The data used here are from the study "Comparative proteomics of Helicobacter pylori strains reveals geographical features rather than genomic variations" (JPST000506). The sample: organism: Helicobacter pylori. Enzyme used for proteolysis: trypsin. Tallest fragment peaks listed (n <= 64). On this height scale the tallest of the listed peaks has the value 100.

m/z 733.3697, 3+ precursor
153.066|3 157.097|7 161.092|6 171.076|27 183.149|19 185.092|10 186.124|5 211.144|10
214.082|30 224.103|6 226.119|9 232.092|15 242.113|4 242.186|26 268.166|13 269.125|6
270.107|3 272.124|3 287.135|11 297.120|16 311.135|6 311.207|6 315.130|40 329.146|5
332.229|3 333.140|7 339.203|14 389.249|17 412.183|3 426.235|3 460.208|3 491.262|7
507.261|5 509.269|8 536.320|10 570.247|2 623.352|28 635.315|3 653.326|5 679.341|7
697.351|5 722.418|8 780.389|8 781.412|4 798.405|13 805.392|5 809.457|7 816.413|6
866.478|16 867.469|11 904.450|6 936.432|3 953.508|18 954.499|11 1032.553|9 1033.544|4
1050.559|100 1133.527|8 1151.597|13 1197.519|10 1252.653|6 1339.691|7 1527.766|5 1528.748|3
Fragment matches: 332.229 y(2) +K[+57.0215]K; 389.249 y(3) +G; 536.320 y(4) +F; 623.352 y(5) +S; 722.418 y(6) +V; 809.457 y(7) +S; 866.478 y(8) +G; 953.508 y(9) +S; 1050.559 y(10) +P; 1151.597 y(11) +T; 1252.653 y(12) +T; 1339.691 y(13) +S; 1527.766 y(15) +ST; 232.092 b(3) +SGS; 333.140 b(4) +T; 1032.553 y(10)-H2O; 1033.544 y(10)-NH3; 214.082 b(3)-H2O; 315.130 b(4)-H2O; 412.183 b(5)-H2O; 653.326 b(8)-H2O; 157.097 internal-PS-CO; 183.149 internal-PL-CO; 185.092 internal-PS; 211.144 internal-PL; 224.103 internal-PSG-H2O; 242.113 internal-PSG; 268.166 internal-PLG; 329.146 internal-PSGS; 339.203 internal-PLGA; 426.235 internal-PLGAS
Likeliest peptide: SGSTPLGASTSTTPSGSVSFGK[+57.0215]K (0.55); else SGSTPLGASTSTTPSGSVSFGKK[+57.0215] (0.20); else something unlisted (0.25)
The site of the modification is ambiguous.
Neutral mass: 2197.087 Da